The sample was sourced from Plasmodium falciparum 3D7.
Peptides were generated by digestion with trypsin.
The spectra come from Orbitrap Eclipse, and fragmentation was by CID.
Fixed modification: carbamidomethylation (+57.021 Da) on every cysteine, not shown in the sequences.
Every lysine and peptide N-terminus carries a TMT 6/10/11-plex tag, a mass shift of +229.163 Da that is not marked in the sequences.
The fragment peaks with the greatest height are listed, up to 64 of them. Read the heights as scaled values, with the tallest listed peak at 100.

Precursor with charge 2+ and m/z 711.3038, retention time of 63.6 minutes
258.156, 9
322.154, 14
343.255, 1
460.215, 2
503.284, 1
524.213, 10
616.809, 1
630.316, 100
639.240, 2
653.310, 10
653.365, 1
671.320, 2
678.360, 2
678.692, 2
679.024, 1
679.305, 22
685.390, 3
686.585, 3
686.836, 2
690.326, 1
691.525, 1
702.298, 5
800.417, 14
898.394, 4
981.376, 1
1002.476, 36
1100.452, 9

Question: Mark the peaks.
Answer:
322.154	y_2
524.213	y_4
639.240	y_5
343.255	b_1
503.284	b_2
898.394	b_5
1100.452	b_7
258.156	y_2-CH4SO
460.215	y_4-CH4SO
981.376	y_8-H3PO4
685.390	b_4-H3PO4
800.417	b_5-H3PO4
1002.476	b_7-H3PO4
679.305	parent-CH4SO 2+
702.298	parent-H2O 2+

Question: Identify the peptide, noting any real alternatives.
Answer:
  LCLS[Phospho]DSDM[Oxidation]R | 99%

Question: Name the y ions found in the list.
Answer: y2, y4 and y5.

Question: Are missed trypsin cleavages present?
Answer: The peptide contains none.

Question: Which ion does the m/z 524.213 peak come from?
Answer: m/z: 524.213 | Ion: y_4 | Description: the last 4 residues (SDMR), charge 1+